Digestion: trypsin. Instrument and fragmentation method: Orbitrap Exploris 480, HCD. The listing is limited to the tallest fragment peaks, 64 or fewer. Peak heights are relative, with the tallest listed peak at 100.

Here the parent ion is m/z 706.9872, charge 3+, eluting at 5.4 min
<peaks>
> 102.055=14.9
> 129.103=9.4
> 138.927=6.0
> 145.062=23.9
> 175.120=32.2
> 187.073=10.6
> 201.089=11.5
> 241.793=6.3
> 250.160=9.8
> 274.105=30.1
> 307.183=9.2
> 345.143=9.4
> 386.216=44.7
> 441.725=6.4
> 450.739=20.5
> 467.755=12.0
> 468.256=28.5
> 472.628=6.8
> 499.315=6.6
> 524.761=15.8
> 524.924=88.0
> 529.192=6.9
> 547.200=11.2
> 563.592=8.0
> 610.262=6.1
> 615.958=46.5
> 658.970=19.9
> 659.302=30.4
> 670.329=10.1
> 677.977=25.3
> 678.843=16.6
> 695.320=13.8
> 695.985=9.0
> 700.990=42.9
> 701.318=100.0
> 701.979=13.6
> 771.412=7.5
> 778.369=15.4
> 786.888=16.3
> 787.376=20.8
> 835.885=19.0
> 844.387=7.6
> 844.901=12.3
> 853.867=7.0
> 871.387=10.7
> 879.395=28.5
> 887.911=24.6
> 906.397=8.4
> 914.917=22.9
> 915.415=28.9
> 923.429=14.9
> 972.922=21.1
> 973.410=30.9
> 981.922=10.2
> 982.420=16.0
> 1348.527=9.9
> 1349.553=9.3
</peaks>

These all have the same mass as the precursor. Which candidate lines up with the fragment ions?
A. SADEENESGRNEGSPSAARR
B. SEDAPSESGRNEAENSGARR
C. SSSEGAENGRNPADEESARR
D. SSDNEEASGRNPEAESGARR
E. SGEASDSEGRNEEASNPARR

Answer: E, SGEASDSEGRNEEASNPARR.

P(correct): 99%
Annotated peaks: 701.318 p-NH3^3 | 615.958 y17^3 | 386.216 y7^2 | 700.990 p-H2O^3 | 175.120 y1 | 659.302 y18^3 isotope | 274.105 b3 | 915.415 y17-NH3^2 isotope | 879.395 y16-NH3^2 | 677.977 y19^3 | 887.911 y16^2 | 145.062 b2 | 914.917 y17-NH3^2 | 972.922 b19^2 | 450.739 y8^2 | 658.970 y18^3 | 835.885 y15-NH3^2 | 678.843 y12^2 | 786.888 y14^2 | 778.369 y14-NH3^2 | 923.429 y17^2 | 102.055 E immonium | 201.089 internal-EA | 547.200 b6 | 187.073 internal-GE | 670.329 y12-NH3^2 | 1348.527 b13 | 250.160 y4^2 | 345.143 b4 | 307.183 y5^2 | 844.387 y15^2 | 529.192 b6-H2O | 499.315 y4 | 441.725 y8-H2O^2